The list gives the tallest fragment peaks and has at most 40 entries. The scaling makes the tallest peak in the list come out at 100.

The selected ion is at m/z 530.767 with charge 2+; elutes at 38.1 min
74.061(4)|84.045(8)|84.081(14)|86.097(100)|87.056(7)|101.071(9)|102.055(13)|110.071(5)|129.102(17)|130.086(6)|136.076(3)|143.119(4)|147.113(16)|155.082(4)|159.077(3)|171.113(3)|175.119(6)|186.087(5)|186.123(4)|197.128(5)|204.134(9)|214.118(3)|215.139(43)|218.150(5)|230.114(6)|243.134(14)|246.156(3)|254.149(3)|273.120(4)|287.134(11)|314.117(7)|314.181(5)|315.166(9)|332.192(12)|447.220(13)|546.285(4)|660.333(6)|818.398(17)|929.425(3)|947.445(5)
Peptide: LEGTNVDQGK
Posterior probability: 99%
PTMs: none; Chemical formula: C43H73N13O18; Calculated monoisotopic mass: 1059.5197 Da; Share of listed intensity explained: 84%; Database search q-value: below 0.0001; Precursor neutral mass: 1059.519 Da; Order taken from the database: G3-T4
Fragment ions: {"86.097": "imm(L/I)", "215.139": "a(2)", "818.398": "y(8)", "129.102": "y(1)-H2O", "147.113": "y(1)", "243.134": "b(2)", "84.081": "imm(K-NH3)", "447.220": "y(4)", "102.055": "imm(E)", "332.192": "y(3)", "101.071": "imm(Q)", "204.134": "y(2)", "315.166": "y(3)-NH3", "84.045": "imm(E-H2O)", "87.056": "imm(N)", "130.086": "y(1)-NH3", "660.333": "y(6)", "314.181": "y(3)-H2O", "186.087": "internal QG", "947.445": "y(9)", "546.285": "y(5)", "273.120": "internal GTN", "74.061": "imm(T)", "186.123": "y(2)-H2O", "214.118": "internal NV", "159.077": "internal GT", "929.425": "y(9)-H2O"}

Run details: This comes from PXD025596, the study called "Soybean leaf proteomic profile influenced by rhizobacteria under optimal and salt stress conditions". Species of origin: Glycine max. The sample: material: leaf; setting: growth chamber, vermiculite; time: 28 days after planting. The proteins were cleaved with trypsin. The experiment used Q Exactive HF as its mass spectrometer.